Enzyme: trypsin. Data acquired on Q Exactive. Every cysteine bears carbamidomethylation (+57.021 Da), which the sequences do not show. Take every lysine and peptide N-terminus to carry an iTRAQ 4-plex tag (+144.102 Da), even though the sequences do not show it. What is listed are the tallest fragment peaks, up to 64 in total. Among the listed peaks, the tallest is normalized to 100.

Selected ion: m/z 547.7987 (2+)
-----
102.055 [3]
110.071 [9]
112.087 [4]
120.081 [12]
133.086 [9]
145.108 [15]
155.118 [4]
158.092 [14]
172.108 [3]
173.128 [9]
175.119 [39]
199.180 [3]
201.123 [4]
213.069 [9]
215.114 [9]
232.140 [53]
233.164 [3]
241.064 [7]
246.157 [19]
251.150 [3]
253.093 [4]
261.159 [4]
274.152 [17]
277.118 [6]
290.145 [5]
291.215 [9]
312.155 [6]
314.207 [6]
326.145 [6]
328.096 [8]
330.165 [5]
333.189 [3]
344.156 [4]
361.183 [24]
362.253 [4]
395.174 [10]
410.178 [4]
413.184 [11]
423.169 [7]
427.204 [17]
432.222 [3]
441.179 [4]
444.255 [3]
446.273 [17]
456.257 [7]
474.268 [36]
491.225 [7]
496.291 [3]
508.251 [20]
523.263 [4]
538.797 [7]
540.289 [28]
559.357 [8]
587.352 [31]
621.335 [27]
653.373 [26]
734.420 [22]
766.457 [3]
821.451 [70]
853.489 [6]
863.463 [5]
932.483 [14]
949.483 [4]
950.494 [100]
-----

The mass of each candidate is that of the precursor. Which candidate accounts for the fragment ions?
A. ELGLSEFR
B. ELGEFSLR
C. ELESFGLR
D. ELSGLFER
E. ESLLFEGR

It is E, ESLLFEGR. b and y ions matched to peaks: 4 for A, 4 for B, 3 for C, 5 for D and 11 for E.

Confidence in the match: confident
Labelled peaks: imm(E) (102.055) | imm(R-NH3) (112.087) | imm(F) (120.081) | intact tag (145.108) | y1-NH3+ (158.092) | int SL-CO (173.128) | y1+ (175.119) | int SL (201.123) | y2-NH3+ (215.114) | y2+ (232.140) | int LF-CO (233.164) | a1+ (246.157) | int LF (261.159) | b1+ (274.152) | int FE (277.118) | int SLL (314.207) | a2+ (333.189) | y3-NH3+ (344.156) | b2+ (361.183) | a3+ (446.273) | b3-H2O+ (456.257) | b3+ (474.268) | y4-NH3+ (491.225) | y4+ (508.251) | precursor-H2O++ (538.797) | a4+ (559.357) | b4+ (587.352) | y5+ (621.335) | b5+ (734.420) | y7+ (821.451) | b6+ (863.463)